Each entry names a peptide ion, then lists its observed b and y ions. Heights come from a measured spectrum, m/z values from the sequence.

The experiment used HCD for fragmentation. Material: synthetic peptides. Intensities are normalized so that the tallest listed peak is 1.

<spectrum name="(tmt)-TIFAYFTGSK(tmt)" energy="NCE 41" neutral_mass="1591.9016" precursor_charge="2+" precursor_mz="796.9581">
<mz>331.218 376.276 444.302 463.308 466.258 520.329 575.311 591.370 621.377 662.407 768.445 825.471 931.509 972.539 1002.546 1073.587 1130.608 1149.614 1217.640 1262.698</mz>
<intensity>1.000 0.540 0.650 0.180 0.010 0.390 0.020 0.660 0.360 0.610 0.250 0.270 0.170 0.100 0.130 0.030 0.020 0.090 0.030 0.030</intensity>
<ion>"b1" "y1" "b2" "y2" "y6 2+" "y3" "y8 2+" "b3" "y4" "b4" "y5" "b5" "y6" "b6" "y7" "b7" "b8" "y8" "b9" "y9"</ion>
</spectrum>

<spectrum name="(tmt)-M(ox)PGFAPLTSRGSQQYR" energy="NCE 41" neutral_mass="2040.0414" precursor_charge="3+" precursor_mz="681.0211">
<mz>175.119 338.182 377.206 447.731 466.241 491.247 531.280 541.771 594.299 646.839 678.348 680.866 681.331 682.357 738.353 749.385 755.892 784.402 832.929 852.440</mz>
<intensity>0.810 0.120 0.320 0.050 0.060 0.110 0.130 0.030 0.060 0.210 0.150 0.020 0.190 0.140 0.380 0.150 0.070 0.110 1.000 0.030</intensity>
<ion>"y1" "y2" "b1" "y7 2+" "y3" "y8 2+" "b3" "y9 2+" "y4" "y11 2+" "b4" "b11 2+" "y5" "y12 2+" "y6" "b5" "y13 2+" "y14 2+" "y15 2+" "b14 2+"</ion>
</spectrum>

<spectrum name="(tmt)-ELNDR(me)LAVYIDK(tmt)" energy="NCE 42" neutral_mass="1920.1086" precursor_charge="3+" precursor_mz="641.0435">
<mz>359.213 376.276 436.245 472.297 491.303 492.787 528.306 577.840 586.340 604.387 610.882 659.372 668.395 701.367 715.914 725.417 767.450 773.427 781.959 866.518 871.484 937.556 1050.640 1055.605 1154.673 1317.736 1545.847</mz>
<intensity>0.380 1.000 0.170 0.190 0.530 0.040 0.130 0.170 0.230 0.360 0.240 0.180 0.010 0.500 0.060 0.030 0.440 0.240 0.090 0.140 0.020 0.130 0.060 0.020 0.030 0.050 0.020</intensity>
<ion>"b1" "y1" "b5 2+" "b2" "y2" "b6 2+" "b7 2+" "b8 2+" "b3" "y3" "y8 2+" "b9 2+" "y9 2+" "b4" "b10 2+" "y10 2+" "y4" "b11 2+" "y11 2+" "y5" "b5" "y6" "y7" "b7" "b8" "b9" "b11"</ion>
</spectrum>

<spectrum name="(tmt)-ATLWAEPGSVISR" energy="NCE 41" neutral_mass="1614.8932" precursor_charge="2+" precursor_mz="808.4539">
<mz>175.119 262.151 301.207 375.235 402.255 474.303 515.339 561.336 618.357 701.418 715.410 772.456 844.452 901.498 915.489 998.551 1055.572 1101.569 1142.604 1214.653 1241.673 1315.700</mz>
<intensity>0.410 0.110 0.540 0.060 0.770 0.050 0.600 0.040 0.040 0.400 1.000 0.380 0.110 0.490 0.220 0.010 0.020 0.200 0.050 0.090 0.010 0.100</intensity>
<ion>"y1" "y2" "b1" "y3" "b2" "y4" "b3" "y5" "y6" "b4" "y7" "b5" "y8" "b6" "y9" "b7" "b8" "y10" "b9" "y11" "b10" "y12"</ion>
</spectrum>

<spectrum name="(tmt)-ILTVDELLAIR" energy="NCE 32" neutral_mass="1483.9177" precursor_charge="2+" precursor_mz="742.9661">
<mz>175.119 343.254 456.338 585.408 714.451 771.481 900.524 928.546 1013.608 1029.594 1126.692 1142.678 1197.729 1310.813</mz>
<intensity>0.286 0.571 0.286 0.143 0.714 0.571 0.571 0.143 0.428 0.571 0.143 1.000 0.286 0.143</intensity>
<ion>"y1" "b1" "b2" "y5" "y6" "b5" "b6" "y8" "b7" "y9" "b8" "y10" "b9" "b10"</ion>
</spectrum>

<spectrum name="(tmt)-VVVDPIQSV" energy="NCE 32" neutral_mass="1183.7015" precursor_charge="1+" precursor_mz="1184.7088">
<mz>329.239 333.177 428.307 527.375 543.314 642.402 739.455 852.539 980.598 1067.630</mz>
<intensity>0.210 0.030 0.290 0.200 0.050 1.000 0.060 0.090 0.060 0.030</intensity>
<ion>"b1" "y3" "b2" "b3" "y5" "b4" "b5" "b6" "b7" "b8"</ion>
</spectrum>

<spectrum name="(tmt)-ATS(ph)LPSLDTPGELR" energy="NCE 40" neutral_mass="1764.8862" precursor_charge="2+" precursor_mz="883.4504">
<mz>175.119 288.203 301.207 402.255 571.320 672.367 1084.563 1197.647</mz>
<intensity>0.560 0.580 0.520 0.230 0.330 1.000 0.290 0.060</intensity>
<ion>"y1" "y2" "b1" "b2" "y5" "y6" "y10" "y11"</ion>
</spectrum>

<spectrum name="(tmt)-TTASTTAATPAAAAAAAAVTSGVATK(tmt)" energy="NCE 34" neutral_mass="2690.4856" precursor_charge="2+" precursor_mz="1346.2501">
<mz>331.218 376.276 432.266 477.323 503.303 548.361 590.335 691.382 704.450 791.482 792.430 863.467 892.530 934.504 1035.552 1062.636 1133.673 1203.642 1204.710 1274.679 1275.747 1416.753 1417.821 1487.790 1488.858 1558.827 1629.865 1656.948 1700.902 1757.996 1799.970 1829.033 1900.070</mz>
<intensity>0.080 0.200 0.100 0.200 0.160 0.280 0.150 0.170 0.180 0.180 0.250 0.380 0.340 0.570 1.000 0.160 0.160 0.090 0.150 0.120 0.180 0.070 0.150 0.070 0.080 0.050 0.040 0.400 0.030 0.080 0.020 0.060 0.030</intensity>
<ion>"b1" "y1" "b2" "y2" "b3" "y3" "b4" "b5" "y5" "y6" "b6" "b7" "y7" "b8" "b9" "y9" "y10" "b11" "y11" "b12" "y12" "b14" "y14" "b15" "y15" "b16" "b17" "y17" "b18" "y18" "b19" "y19" "y20"</ion>
</spectrum>

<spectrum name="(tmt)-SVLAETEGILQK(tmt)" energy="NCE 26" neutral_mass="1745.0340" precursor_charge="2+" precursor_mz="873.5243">
<mz>317.202 376.276 416.271 504.334 529.355 600.392 617.418 729.434 787.524 830.482 916.567 959.525 1017.614 1129.630 1146.657 1217.694 1330.778</mz>
<intensity>0.333 1.000 1.000 0.667 1.000 0.667 1.000 1.000 1.000 0.333 0.333 0.667 0.667 0.667 0.667 0.667 0.333</intensity>
<ion>"b1" "y1" "b2" "y2" "b3" "b4" "y3" "b5" "y5" "b6" "y6" "b7" "y7" "b9" "y8" "y9" "y10"</ion>
</spectrum>

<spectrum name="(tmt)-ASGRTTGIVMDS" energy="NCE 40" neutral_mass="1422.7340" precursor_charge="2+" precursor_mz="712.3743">
<mz>106.050 221.077 301.207 352.117 388.239 402.232 430.743 445.261 451.186 487.285 536.819 601.362 602.339 659.853 860.479 973.563 1036.509 1072.631 1123.541</mz>
<intensity>0.072 0.351 0.196 0.124 0.237 0.062 0.587 0.093 0.021 0.773 0.732 0.041 0.258 1.000 0.144 0.196 0.062 0.103 0.082</intensity>
<ion>"y1" "y2" "b1" "y3" "b2" "b6 2+" "b7 2+" "b3" "y4" "b8 2+" "b9 2+" "b4" "b10 2+" "b11 2+" "b7" "b8" "y10" "b9" "y11"</ion>
</spectrum>

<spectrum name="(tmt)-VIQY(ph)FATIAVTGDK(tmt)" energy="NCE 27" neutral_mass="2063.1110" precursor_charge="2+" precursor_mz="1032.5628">
<mz>329.239 376.276 442.323 491.303 548.324 570.381 649.372 748.440 813.411 819.477 932.561 960.479 1104.646 1132.564 1245.648 1251.715 1316.685 1415.754 1494.744 1622.803 1688.850 1735.887</mz>
<intensity>0.540 1.000 0.720 0.080 0.200 0.180 0.470 0.260 0.180 0.740 0.170 0.150 0.130 0.100 0.300 0.130 0.220 0.210 0.110 0.090 0.350 0.180</intensity>
<ion>"b1" "y1" "b2" "y2" "y3" "b3" "y4" "y5" "b4" "y6" "y7" "b5" "y9" "b7" "b8" "y10" "b9" "b10" "y11" "y12" "b13" "y13"</ion>
</spectrum>